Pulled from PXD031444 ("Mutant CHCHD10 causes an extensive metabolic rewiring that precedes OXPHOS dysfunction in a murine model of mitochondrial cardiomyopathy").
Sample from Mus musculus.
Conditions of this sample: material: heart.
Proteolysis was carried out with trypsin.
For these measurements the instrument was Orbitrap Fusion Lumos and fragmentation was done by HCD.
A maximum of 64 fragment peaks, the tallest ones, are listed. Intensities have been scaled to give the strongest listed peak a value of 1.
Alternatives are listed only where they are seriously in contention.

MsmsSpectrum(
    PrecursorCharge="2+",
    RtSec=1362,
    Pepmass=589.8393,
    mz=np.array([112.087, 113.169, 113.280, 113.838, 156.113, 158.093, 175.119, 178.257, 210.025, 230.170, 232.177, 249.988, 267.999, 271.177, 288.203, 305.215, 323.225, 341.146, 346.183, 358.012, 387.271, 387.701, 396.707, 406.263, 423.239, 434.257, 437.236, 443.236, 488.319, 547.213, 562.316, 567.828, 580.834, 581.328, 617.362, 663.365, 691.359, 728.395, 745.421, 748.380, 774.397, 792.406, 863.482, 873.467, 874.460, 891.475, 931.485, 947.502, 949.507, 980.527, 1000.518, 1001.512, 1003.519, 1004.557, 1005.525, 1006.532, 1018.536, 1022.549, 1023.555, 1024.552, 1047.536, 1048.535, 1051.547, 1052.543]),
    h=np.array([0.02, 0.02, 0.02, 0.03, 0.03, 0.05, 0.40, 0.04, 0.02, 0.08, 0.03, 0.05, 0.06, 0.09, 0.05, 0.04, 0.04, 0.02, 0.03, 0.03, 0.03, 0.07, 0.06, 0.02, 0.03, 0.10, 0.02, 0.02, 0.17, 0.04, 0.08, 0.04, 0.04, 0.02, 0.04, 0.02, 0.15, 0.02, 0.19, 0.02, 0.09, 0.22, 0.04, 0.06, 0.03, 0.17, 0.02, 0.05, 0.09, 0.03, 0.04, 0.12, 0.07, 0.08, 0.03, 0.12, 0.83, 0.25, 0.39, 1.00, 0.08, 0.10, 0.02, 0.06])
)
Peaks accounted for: 112.087 -> imm. R-NH3, 158.093 -> y1-NH3, 175.119 -> y1, 271.177 -> y2-NH3, 288.203 -> y2, 305.215 -> intact tag, 387.271 -> y3, 406.263 -> a1, 434.257 -> b1, 488.319 -> y4, 562.316 -> b2, 580.834 -> parent-H2O++, 581.328 -> parent-NH3++, 617.362 -> y5, 663.365 -> a3, 691.359 -> b3, 728.395 -> y6-NH3, 745.421 -> y6, 774.397 -> b4-H2O, 792.406 -> b4, 863.482 -> a5, 873.467 -> b5-H2O, 891.475 -> b5, 1004.557 -> b6
Best candidate: [+304.2071]-EQETVLR, near certain
Modifications: a TMTpro tag on the N-terminus; Explained intensity: 35%; Bonds covered: 6 of 6; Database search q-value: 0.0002; Order not fixed by the main ion series: none